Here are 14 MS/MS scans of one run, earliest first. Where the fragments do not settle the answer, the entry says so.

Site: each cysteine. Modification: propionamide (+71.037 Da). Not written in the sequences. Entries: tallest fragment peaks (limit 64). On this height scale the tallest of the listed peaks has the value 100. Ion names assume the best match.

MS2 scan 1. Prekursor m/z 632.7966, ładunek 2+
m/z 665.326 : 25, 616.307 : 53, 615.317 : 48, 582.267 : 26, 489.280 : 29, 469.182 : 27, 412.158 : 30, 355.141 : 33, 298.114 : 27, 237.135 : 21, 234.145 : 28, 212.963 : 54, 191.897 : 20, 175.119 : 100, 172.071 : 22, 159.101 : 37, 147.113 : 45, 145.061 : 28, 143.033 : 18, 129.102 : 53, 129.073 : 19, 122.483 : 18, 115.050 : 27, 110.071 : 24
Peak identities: none
Call: unknown

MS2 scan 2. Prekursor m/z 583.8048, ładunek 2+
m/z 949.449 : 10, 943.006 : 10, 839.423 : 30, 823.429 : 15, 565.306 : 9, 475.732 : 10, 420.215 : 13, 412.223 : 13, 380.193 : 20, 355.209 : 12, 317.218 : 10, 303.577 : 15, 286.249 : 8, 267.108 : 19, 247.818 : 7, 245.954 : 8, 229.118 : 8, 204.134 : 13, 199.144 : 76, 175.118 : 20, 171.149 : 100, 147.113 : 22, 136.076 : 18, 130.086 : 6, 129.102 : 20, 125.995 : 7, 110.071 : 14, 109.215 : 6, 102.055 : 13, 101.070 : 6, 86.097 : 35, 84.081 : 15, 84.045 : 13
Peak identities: none
Call: none found

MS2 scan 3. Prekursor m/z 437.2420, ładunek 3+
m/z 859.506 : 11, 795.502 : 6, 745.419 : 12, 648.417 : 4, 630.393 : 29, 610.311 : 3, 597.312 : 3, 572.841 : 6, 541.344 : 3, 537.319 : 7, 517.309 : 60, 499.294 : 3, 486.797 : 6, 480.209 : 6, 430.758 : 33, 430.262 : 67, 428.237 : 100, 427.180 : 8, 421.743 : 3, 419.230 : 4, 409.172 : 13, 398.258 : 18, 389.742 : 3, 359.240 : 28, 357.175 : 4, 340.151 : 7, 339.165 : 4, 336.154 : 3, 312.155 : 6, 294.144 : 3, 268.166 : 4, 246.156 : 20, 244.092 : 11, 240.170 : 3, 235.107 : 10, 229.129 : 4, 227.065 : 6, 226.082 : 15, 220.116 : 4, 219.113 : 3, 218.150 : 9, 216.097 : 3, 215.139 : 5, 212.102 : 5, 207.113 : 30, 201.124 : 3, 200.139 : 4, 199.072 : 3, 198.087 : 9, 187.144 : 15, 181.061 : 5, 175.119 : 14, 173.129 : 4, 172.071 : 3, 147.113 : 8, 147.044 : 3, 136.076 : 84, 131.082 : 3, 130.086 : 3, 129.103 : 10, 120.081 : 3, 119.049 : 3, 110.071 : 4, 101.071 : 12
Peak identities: none
Call: no reliable match

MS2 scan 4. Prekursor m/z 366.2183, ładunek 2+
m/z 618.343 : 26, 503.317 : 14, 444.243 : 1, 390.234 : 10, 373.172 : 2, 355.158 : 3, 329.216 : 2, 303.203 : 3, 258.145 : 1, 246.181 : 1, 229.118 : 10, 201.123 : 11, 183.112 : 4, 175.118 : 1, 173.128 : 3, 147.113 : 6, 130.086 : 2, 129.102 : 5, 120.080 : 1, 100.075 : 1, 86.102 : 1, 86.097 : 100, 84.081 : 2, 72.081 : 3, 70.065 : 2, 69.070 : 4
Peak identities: y1 147.113, y2 246.181, y3 303.203, y4 390.234, y5 503.317, y6 618.343, b2 229.118, y1-H2O 129.102, y1-NH3 130.086, a2 201.123, int. ISG 258.145, int. DISG 373.172, immonium V 72.081, immonium K-NH3 84.081, immonium L/I 86.097
Call: IDISGVK
Match confidence: 0.95
Molecular formula: C32H58N8O11
Theoretical neutral mass: 730.4225 Da

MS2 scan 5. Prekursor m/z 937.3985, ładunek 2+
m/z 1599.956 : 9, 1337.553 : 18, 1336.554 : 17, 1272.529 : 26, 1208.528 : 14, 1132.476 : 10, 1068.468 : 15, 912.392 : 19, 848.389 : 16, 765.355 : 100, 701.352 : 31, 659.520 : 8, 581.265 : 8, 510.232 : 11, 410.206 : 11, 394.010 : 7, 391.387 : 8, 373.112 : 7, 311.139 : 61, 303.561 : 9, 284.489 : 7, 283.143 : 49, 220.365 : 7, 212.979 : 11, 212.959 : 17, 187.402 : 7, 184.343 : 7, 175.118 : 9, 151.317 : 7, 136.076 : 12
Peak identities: none
Call: none found

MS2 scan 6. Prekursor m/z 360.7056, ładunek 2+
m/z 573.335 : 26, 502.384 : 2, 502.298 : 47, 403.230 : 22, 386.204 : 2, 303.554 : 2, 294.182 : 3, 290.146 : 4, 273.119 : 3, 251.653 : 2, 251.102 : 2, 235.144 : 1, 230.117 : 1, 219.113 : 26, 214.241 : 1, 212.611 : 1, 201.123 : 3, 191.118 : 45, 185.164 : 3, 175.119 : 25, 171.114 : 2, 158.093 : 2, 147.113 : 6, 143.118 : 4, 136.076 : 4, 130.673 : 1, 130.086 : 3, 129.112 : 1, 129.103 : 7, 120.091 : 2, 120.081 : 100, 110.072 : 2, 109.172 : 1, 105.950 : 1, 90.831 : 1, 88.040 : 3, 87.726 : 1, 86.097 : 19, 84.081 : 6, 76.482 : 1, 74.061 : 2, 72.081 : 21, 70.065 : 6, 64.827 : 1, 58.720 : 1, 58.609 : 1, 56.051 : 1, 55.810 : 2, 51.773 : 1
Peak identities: none
Call: unassigned

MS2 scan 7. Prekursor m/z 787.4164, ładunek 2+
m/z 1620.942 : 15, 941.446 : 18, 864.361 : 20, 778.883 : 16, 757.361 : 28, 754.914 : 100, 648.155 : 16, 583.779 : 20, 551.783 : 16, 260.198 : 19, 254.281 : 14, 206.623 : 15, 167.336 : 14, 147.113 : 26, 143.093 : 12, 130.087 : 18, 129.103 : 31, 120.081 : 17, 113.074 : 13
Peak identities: none
Call: no peptide assigned

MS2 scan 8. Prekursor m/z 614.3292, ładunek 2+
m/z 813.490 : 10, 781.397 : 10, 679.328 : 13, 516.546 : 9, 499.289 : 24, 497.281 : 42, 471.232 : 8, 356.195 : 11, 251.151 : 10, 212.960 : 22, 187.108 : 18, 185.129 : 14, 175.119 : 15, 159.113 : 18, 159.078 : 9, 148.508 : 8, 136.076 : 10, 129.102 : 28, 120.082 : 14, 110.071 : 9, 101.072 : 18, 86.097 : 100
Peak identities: none
Call: no reliable match

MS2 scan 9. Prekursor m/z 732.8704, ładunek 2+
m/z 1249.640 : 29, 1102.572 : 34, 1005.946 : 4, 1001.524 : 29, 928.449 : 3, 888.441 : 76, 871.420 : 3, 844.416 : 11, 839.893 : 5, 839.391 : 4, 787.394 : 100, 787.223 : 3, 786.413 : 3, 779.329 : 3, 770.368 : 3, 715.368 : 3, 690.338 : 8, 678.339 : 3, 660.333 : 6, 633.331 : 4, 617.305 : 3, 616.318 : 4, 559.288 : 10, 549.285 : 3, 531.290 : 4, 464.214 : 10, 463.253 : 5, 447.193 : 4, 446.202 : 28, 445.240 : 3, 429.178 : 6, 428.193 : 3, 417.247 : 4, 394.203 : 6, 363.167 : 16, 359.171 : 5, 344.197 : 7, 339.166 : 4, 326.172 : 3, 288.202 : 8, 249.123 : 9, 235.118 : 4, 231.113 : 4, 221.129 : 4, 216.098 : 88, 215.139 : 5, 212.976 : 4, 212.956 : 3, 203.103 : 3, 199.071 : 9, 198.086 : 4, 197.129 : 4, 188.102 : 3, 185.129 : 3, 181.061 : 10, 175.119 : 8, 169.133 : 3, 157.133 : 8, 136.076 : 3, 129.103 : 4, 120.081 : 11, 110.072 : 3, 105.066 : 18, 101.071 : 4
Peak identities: y1 175.119, y2 288.202, y9 1001.524, y10 1102.572, b3 363.167, b4 464.214, b4-H2O 446.202, immonium Q 101.071, immonium Y 136.076
Call: YAQTGEIDGELLR
Match confidence: 0.55

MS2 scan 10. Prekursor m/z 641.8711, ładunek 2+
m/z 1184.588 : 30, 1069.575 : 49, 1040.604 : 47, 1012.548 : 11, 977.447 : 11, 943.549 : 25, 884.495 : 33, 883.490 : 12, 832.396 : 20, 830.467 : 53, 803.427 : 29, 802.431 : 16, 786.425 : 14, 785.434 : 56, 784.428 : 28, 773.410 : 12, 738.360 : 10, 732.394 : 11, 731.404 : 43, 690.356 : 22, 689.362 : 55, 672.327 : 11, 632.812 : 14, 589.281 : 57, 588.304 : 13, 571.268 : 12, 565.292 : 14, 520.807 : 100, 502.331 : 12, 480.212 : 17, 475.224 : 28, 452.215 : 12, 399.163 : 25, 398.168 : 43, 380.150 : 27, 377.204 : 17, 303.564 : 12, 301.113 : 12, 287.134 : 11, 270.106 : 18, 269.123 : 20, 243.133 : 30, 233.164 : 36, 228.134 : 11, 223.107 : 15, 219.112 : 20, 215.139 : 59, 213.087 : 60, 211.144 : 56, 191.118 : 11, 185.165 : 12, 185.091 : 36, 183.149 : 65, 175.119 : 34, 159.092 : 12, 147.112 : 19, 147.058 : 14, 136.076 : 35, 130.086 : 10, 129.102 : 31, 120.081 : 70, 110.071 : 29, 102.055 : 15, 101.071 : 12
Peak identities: y1 175.119, y4 502.331, y6 731.404, y7 830.467, y8 943.549, y9 1040.604, y9++ 520.807, b2 243.133, a2 215.139, immonium E 102.055
Call: LEPLVNDLTLR
Match confidence: 0.95
Molecular formula: C57H99N15O18
Theoretical neutral mass: 1281.7293 Da

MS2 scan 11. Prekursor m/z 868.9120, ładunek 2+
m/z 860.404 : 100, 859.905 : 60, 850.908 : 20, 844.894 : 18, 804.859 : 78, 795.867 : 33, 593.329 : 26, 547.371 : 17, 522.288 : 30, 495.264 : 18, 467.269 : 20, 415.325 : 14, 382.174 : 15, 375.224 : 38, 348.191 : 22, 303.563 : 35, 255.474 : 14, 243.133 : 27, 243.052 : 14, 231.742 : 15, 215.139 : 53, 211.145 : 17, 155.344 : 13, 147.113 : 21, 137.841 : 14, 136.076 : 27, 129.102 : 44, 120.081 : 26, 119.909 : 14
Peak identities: none
Call: unknown

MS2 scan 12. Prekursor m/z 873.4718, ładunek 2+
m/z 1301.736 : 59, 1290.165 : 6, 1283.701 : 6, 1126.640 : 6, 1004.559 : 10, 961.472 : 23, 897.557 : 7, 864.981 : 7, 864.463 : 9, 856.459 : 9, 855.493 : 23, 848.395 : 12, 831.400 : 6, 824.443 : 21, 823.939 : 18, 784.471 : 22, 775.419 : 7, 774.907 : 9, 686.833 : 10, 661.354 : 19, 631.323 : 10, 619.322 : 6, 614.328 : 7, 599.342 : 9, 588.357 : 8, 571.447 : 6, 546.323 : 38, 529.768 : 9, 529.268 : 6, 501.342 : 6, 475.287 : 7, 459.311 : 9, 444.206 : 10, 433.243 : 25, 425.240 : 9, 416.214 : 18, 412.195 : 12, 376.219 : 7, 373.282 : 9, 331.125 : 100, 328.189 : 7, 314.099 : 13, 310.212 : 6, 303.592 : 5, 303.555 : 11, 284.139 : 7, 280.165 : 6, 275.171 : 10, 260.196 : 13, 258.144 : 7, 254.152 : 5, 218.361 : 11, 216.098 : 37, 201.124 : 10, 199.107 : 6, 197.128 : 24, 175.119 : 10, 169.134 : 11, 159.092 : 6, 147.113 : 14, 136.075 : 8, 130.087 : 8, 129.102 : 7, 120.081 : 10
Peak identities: none
Call: unidentified
Seems to contain ions of: SQDIPTVSTDIINTLK/2 at m/z 872.97, with y1 147.113, b2 216.098, y2 260.196, b3 331.125, b4 444.206, y4 475.287, y9 1004.559, y12 1301.736

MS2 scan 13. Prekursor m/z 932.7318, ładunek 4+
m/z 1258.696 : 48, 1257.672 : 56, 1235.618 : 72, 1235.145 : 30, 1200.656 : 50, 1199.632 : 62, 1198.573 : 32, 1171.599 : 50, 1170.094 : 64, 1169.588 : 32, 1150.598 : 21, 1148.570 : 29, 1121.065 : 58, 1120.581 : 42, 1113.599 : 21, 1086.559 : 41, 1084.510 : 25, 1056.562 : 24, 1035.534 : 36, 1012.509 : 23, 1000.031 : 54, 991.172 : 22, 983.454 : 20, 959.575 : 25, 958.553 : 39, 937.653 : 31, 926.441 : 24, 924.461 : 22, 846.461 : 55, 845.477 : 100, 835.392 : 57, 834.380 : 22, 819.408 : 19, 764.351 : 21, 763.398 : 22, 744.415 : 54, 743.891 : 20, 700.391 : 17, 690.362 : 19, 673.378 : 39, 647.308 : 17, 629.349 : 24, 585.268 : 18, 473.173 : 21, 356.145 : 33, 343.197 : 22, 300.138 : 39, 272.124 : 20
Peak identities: none
Call: unidentified

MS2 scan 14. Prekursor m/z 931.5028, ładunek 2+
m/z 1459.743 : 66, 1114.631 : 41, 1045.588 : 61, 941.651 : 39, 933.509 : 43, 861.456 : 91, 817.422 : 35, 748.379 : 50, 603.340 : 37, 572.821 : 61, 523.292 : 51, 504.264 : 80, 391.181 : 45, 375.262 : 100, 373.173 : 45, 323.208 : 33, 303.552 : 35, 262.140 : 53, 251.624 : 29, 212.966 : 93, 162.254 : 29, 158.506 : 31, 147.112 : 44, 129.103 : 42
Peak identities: none
Call: unidentified

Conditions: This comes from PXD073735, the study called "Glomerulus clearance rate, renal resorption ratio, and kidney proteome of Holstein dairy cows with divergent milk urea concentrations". Biological source: Bos taurus. Sample conditions: strain: German Holstein; material: kidney cortex and medulla; medium: total mixed ration, 15% crude protein. Protein cleavage by trypsin. Run on Q Exactive HF.